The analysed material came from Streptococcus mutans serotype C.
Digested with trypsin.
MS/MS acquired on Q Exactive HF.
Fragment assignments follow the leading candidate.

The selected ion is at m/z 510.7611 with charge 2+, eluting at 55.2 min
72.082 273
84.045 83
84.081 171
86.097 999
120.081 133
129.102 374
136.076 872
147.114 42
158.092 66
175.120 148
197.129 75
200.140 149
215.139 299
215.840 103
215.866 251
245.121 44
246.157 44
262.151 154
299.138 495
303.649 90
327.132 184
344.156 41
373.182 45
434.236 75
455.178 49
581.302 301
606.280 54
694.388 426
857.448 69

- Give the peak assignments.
  175.120  y1
262.151  y2
434.236  y4
581.302  y5
694.388  y6
857.448  y7
327.132  b2
158.092  y1-NH3
245.121  y2-NH3
299.138  a2
86.097  immonium L/I
120.081  immonium F
136.076  immonium Y

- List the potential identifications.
  1. YYLFTASR (99%)

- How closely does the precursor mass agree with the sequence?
  Calculation gives m/z 510.7611, hence an error of 0.0 ppm.

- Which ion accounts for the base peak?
  The ion observed at m/z 86.097 is immonium L/I. It represents the immonium ion of leucine or isoleucine.